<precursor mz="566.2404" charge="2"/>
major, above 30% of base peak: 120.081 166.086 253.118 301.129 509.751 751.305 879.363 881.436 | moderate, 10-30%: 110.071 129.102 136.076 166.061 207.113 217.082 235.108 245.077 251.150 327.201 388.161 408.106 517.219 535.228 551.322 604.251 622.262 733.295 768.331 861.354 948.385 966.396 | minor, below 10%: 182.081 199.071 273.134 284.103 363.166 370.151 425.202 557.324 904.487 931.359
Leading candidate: YHSFSEQSF - 0.99
Chemical formula: C52H66N12O17
Theoretical neutral mass: 1130.4669 Da
Mass error: -0.6 ppm
Matched intensity: 71%
Bonds covered: 7 of 8
Protein match: Solute carrier family 41 member 2 (SLC41A2, Q96JW4)
Position in protein: 86-94
Neutral mass: 1130.466 Da
Peak assignments: 166.086 = y1 +F; 253.118 = y2 +S; 301.129 = b2 +YH; 388.161 = b3 +S; 535.228 = b4 +F; 622.262 = b5 +S; 751.305 = b6 +E; 879.363 = b7 +Q; 966.396 = b8 +S; 235.108 = y2-H2O; 363.166 = y3-H2O; 370.151 = b3-H2O; 517.219 = b4-H2O; 604.251 = b5-H2O; 733.295 = b6-H2O; 861.354 = b7-H2O; 948.385 = b8-H2O; 273.134 = a2; 199.071 = internal SE-H2O; 217.082 = internal SE; 110.071 = imm(H); 120.081 = imm(F); 136.076 = imm(Y)

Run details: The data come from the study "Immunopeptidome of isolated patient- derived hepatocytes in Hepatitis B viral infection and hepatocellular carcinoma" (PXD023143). Sample origin: Homo sapiens. Undigested sample; no protease applied. Acquisition details: instrument Orbitrap Fusion Lumos, fragmentation HCD.